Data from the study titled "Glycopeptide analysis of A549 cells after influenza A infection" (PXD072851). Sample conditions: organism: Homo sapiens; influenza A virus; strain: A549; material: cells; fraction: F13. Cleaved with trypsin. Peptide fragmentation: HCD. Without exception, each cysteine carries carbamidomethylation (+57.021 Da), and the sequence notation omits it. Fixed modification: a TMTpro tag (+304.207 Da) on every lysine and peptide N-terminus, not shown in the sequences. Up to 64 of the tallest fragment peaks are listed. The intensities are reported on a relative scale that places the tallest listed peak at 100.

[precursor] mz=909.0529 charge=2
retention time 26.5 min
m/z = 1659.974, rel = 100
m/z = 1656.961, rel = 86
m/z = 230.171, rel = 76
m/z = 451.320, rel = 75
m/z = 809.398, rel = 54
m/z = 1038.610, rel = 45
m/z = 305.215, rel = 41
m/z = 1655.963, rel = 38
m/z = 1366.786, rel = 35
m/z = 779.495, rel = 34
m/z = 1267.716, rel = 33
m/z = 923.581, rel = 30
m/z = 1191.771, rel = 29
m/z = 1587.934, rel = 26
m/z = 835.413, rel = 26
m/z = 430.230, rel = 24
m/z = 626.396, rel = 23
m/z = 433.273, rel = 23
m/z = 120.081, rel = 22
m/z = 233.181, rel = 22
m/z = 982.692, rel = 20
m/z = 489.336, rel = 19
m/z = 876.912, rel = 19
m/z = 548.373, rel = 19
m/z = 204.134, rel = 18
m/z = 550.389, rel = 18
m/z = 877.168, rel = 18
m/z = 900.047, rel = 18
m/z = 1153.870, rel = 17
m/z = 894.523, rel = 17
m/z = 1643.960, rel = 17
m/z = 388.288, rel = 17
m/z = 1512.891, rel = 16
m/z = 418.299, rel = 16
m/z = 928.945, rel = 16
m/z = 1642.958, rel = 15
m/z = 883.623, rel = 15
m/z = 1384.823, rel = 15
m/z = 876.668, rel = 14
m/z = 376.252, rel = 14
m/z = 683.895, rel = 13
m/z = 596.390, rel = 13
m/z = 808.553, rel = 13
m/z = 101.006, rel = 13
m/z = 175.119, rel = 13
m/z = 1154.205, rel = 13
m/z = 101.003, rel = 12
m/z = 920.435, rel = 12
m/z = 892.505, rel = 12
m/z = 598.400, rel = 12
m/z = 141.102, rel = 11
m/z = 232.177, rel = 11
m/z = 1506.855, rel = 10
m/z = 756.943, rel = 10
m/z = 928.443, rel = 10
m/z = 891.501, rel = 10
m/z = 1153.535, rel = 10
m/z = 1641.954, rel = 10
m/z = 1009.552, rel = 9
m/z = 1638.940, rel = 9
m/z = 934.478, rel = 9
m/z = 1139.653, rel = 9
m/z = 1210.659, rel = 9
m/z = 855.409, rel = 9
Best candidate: AKDDTQVK (prob. 99%)
Elemental formula: C61[13C]21H140N14[15N]6O24
Precursor mass error: +2.0 ppm
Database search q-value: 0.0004
From protein: UDP-glucose:glycoprotein glucosyltransferase 1 (UGGT1, Q9NYU2)
Position in protein: 257-264
Neutral mass: 1816.091 Da
Stretches of unproven order: none
Fragment ions:
- y1+, 451.320
- b4+, 1038.610
- tag ion, 305.215
- b7+, 1366.786
- y4+, 779.495
- b6+, 1267.716
- b3+, 923.581
- y2+, 550.389
- prec-H2O++, 900.047
- y5+, 894.523
- b1+, 376.252
- b7++, 683.895
- b2+, 808.553
- y6+, 1009.552
- b5+, 1139.653